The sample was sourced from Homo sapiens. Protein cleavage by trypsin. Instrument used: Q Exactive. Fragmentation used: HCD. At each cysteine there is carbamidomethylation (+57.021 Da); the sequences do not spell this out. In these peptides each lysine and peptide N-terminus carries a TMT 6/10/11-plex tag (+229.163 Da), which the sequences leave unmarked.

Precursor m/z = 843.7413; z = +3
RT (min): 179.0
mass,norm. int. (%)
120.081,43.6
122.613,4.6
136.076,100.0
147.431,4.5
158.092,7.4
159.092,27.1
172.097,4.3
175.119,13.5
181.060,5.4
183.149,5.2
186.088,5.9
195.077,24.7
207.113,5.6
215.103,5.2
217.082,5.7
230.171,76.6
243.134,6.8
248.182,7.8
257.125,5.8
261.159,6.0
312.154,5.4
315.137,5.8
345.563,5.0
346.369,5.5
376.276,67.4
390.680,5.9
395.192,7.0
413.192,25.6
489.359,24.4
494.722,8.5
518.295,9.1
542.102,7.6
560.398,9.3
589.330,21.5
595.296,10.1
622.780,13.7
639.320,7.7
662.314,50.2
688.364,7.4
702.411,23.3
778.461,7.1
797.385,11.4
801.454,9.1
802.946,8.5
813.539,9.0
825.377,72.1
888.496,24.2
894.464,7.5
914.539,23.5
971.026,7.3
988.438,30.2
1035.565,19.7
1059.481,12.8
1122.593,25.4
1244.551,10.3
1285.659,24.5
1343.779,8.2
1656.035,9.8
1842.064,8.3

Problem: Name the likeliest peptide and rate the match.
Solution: GTCNYYANAYSFWLATIER
Estimated confidence: very strong

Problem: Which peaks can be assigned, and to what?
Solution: 175.119: y1 | 518.295: y4 | 589.330: y5 | 702.411: y6 | 888.496: y7 | 1035.565: y8 | 1122.593: y9 | 1285.659: y10 | 662.314: b4 | 825.377: b5 | 988.438: b6 | 1059.481: b7 | 1244.551: b9 | 158.092: y1-NH3 | 797.385: a5 | 186.088: internal-AN | 243.134: internal-IE | 257.125: internal-ANA | 120.081: immonium F | 136.076: immonium Y | 159.092: immonium W | 230.171: intact tag

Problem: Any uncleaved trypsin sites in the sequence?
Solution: No missed cleavages.

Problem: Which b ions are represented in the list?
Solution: b4, b5, b6, b7 and b9.

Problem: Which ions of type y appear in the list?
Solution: y1, y4, y5, y6, y7, y8, y9 and y10.

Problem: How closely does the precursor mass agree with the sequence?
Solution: Theory gives m/z 843.7405; the error is then +0.9 ppm.